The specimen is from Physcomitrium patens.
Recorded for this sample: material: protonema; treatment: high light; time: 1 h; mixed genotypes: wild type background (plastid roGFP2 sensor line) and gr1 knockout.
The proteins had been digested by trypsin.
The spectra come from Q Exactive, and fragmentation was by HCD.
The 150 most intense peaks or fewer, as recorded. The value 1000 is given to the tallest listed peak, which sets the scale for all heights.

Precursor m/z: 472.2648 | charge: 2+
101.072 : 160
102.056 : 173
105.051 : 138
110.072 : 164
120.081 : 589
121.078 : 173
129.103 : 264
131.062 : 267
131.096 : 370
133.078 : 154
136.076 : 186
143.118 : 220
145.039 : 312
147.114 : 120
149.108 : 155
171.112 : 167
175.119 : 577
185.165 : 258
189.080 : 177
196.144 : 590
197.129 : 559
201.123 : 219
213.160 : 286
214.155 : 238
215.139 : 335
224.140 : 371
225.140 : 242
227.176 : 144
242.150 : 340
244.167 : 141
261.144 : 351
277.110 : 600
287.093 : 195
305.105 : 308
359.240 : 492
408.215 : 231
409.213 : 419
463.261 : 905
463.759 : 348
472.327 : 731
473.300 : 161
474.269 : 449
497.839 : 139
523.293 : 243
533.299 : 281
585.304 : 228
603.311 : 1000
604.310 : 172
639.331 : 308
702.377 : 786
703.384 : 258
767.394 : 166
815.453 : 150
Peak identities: 175.119 is y1 | 359.240 is y3 | 474.269 is y4 | 603.311 is y5 | 702.377 is y6 | 815.453 is y7 | 242.150 is b2 | 585.304 is y5-18 | 224.140 is b2-18 | 101.072 is a1 | 214.155 is a2 | 463.261 is prec-18^2 | 102.056 is Imm-E | 463.759 is prec-18^2 M+1 | 604.310 is y5 M+1 | 703.384 is y6 M+1
Proposed peptides:
1. QLVEDLAR | confident
Modifications: none | Mass error: +1.7 ppm | Explained intensity: 39% | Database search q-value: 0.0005 | Protein match: Uncharacterized protein (LOC112275213, A0A2K1IP88) | Protein positions: 487-494 | Organism: Physcomitrium patens